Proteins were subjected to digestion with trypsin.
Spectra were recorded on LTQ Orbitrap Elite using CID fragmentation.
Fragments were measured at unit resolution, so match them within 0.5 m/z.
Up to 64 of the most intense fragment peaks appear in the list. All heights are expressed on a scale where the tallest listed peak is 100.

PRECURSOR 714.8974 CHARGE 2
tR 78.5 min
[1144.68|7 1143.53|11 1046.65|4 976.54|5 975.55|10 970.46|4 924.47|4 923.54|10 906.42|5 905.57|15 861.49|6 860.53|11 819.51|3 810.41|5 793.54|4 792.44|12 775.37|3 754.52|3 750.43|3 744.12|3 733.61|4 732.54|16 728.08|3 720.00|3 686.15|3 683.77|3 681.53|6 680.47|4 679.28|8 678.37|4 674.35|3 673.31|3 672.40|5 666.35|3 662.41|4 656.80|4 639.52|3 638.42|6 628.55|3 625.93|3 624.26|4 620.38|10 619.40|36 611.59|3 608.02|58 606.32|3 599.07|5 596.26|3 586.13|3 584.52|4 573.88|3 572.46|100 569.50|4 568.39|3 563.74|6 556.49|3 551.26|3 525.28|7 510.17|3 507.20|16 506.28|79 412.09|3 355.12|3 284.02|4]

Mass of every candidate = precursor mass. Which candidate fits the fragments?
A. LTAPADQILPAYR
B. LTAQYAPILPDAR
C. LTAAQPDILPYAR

LTAPADQILPAYR, listed as A. How many b and y ions does each candidate match? 12 for A, 3 for B and 8 for C.

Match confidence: very strong
Marked peaks: {"506.28": "y4+", "619.40": "y5+", "732.54": "y6+", "860.53": "y7+", "975.55": "y8+", "1046.65": "y9+", "1143.53": "y10+", "572.46": "y10++", "608.02": "y11++", "810.41": "b8+", "923.54": "b9+", "551.26": "b6-H2O+", "679.28": "b7-H2O+", "792.44": "b8-H2O+", "905.57": "b9-H2O+", "507.20": "y4+ isotope", "620.38": "y5+ isotope", "733.61": "y6+ isotope", "861.49": "y7+ isotope", "924.47": "b9+ isotope", "976.54": "y8+ isotope", "1144.68": "y10+ isotope"}